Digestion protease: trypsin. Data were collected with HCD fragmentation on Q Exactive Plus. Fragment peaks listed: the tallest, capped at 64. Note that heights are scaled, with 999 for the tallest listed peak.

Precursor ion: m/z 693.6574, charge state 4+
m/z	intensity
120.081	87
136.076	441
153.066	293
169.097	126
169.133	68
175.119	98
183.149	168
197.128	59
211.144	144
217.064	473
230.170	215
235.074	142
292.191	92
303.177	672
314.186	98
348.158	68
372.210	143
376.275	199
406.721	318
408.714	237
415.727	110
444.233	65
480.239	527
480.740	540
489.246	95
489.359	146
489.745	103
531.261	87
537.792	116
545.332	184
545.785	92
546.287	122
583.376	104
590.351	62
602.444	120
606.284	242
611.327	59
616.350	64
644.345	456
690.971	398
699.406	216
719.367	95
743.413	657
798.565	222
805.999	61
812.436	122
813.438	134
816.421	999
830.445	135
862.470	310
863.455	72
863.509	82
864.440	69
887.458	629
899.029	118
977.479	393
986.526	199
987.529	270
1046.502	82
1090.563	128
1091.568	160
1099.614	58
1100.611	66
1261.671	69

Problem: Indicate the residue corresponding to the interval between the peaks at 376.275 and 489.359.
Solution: For a gap of 113.084, the match is leucine or isoleucine (L/I), with residue mass 113.084.

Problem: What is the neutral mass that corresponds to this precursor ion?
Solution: Subtract 1.00728 from the m/z and multiply the result by 4: 2770.600 Da.

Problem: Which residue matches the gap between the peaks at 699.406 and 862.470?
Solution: The observed gap, 163.064, agrees with the residue mass of tyrosine (Y), 163.063.

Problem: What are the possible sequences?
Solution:
  (+229.16)-IMAPGYLADDDPQK(+229.16)PVILK(+229.16) 99%

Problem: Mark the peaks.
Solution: Imm-Y (136.08); intact tag (230.17); y1+ (376.28); y2+ (489.36); b3+ (545.33); int(PQK(+229.16)) (583.38); y3+ (602.44); y8++ (690.97); b5+ (699.41); y5+ (798.57); y10++ (806.00); b6+ (862.47); y11++ (863.51); y12++ (899.03); b14++ (987.53)
Further peaks fit a co-eluting peptide: (+229.16)-DEGIVSM(+15.99)LVAPLSTDQR/3 at m/z 692.70, with y1+ (175.12); y2+ (303.18); b3+ (531.26); y5+ (606.28); b4+ (644.35); y6+ (719.37); b5+ (743.41); y7+ (816.42); b6+ (830.45); y8+ (887.46); b7+ (977.48); y9+ (986.53); b8+ (1090.56); y10+ (1099.61)